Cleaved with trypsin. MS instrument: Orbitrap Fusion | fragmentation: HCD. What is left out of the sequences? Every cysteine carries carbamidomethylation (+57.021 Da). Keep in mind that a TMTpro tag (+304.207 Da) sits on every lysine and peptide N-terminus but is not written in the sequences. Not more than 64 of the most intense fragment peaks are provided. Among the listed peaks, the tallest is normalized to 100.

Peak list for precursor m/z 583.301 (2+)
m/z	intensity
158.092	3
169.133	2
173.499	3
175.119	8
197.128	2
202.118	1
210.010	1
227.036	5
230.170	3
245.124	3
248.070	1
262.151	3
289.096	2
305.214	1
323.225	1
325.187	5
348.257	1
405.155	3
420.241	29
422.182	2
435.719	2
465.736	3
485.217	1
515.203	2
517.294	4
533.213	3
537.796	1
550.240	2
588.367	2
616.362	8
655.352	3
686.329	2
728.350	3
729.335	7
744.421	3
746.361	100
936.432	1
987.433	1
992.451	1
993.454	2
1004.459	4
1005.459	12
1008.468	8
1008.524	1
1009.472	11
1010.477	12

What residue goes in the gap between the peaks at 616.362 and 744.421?
Spacing 128.059 -> glutamine (Q), residue mass 128.059.

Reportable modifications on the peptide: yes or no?
No modifications to list.

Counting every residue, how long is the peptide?
7 residues.

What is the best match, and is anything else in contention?
#1 DPVQCSR (prob. 99%)

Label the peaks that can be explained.
y1 175.119
y2 262.151
y3 422.182
y4 550.240
y6 746.361
b1 420.241
b2 517.294
b3 616.362
b4 744.421
y1-NH3 158.092
y2-NH3 245.124
y3-NH3 405.155
y4-NH3 533.213
y6-H2O 728.350
y6-NH3 729.335
a3 588.367
int PV-CO 169.133
int PV 197.128
int CS 248.070
int QC 289.096
int PVQ 325.187
int PVQC 485.217
cleaved tag 305.214

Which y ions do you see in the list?
y1, y2, y3, y4 and y6.

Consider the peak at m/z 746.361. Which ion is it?
m/z 746.361 is y6: the last 6 residues (PVQCSR), charge 1+.

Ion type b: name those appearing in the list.
b1, b2, b3 and b4.

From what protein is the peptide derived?
Parkinson disease protein 7 homolog (Park7, O88767), residues 42 to 48.